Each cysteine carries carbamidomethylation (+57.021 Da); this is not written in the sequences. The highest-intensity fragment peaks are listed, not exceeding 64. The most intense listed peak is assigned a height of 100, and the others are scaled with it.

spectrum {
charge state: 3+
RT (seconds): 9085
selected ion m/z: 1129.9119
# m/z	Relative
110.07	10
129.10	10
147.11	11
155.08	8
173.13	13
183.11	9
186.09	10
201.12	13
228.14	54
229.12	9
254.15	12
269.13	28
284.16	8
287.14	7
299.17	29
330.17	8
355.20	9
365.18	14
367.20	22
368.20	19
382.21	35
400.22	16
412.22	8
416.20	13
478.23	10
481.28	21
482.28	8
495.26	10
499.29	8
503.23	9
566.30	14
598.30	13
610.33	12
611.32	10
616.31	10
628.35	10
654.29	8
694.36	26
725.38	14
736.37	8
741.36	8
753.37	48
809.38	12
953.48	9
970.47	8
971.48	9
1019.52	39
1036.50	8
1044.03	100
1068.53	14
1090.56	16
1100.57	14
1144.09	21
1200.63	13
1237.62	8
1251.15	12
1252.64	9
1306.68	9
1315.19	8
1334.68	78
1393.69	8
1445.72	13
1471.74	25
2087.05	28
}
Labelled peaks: y1 +K at 147.11 | y3 +GY at 367.20 | y4 +Q at 495.26 | y5 +A at 566.30 | y6 +Q at 694.36 | y7 +D at 809.38 | y9 +PI at 1019.52 | y10 +A at 1090.56 | y11 +F at 1237.62 | y12 +P at 1334.68 | y13 +H at 1471.74 | y19 at 2087.05 | y19^2 at 1044.03 | y20^2 +I at 1100.57 | y21^2 +S at 1144.09 | y22^2 +L at 1200.63 | y23^2 +T at 1251.15 | y24^2 +Q at 1315.19 | b2 +LN at 228.14 | b3 +A at 299.17 | b4 +T at 400.22 | b5 +V at 499.29 | y1-18 at 129.10 | y4-17 at 478.23 | y24-17^2 at 1306.68 | b4-18 at 382.21 | b5-18 at 481.28 | b6-18 at 610.33 | b7-18 at 741.36 | b9-18 at 970.47 | internal PG at 155.08 | internal TV-28 at 173.13 | internal TV-18 at 183.11 | internal NA at 186.09 | internal TV at 201.12 | internal VE at 229.12 | internal NAT-18 at 269.13 | internal NAT at 287.14 | internal TVE at 330.17 | internal SIPG at 355.20 | internal PGFN at 416.20 | internal PGFNS at 503.23 | internal PGFNSI at 616.31 | H immonium at 110.07 | b9-18 iso1 at 971.48
Candidate: LNATVEMQTLSIPGFNSIHPFAPIDQAQGYK
Confidence in the match: 0.99
Modifications: none | Molecular formula: C153H235N39O46S | Share of listed intensity explained: 78% | Taxon: Candida albicans | Neutral mass: 3386.714 Da

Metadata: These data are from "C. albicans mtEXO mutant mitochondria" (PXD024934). The sample analysed here came from Candida albicans. The sample: material: isolated mitochondria; extract: FASP trypsin digest. For digestion, trypsin was used. For these measurements the instrument was LTQ Orbitrap Elite and fragmentation was done by HCD.